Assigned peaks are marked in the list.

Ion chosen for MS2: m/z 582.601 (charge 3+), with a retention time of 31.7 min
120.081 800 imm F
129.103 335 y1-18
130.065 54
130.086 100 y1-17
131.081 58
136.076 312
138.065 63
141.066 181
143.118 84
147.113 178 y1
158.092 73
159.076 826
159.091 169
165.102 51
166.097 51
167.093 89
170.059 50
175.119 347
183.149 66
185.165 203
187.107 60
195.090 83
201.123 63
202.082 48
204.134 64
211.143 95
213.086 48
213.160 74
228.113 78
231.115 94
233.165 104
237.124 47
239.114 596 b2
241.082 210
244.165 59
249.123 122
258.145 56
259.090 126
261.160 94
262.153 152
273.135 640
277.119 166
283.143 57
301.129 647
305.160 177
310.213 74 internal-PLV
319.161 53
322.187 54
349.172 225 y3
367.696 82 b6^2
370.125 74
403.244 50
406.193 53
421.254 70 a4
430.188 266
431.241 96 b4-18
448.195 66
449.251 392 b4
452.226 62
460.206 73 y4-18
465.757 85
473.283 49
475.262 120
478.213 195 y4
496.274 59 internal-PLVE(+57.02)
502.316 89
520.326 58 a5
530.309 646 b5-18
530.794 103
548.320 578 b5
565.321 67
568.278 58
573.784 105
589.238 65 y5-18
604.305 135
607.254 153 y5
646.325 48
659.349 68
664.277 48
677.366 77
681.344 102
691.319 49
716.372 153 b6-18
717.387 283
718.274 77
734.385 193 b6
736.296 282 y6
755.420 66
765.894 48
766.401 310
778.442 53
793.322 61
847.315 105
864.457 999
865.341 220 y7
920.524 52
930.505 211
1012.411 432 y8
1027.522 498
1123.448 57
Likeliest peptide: HTPLVE(+57.02)FEEEESDK
Estimated probability: 0.90
Alternatives: none in contention
PTMs: carbamidomethylation on E6; Molecular formula: C75H112N18O30; Theoretical neutral mass: 1744.7792 Da; Bond coverage: 10 of 13; Source protein: Methylcrotonoyl-CoA carboxylase subunit alpha, mitochondrial (MCCC1, Q96RQ3); Residues: 708-721; Stretches of unproven order: H1-T2, P3-L4, S12-D13

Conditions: The biological material was derived from Homo sapiens. Experimental condition: strain: HepG2; material: cells; genotype: overexpression of Flag/SBP-tagged PHF2; extract: streptavidin affinity pull-down; treatment: bait: Flag/SBP-PHF2. Proteolysis: trypsin. Mass spectrometer Q Exactive, fragmentation HCD.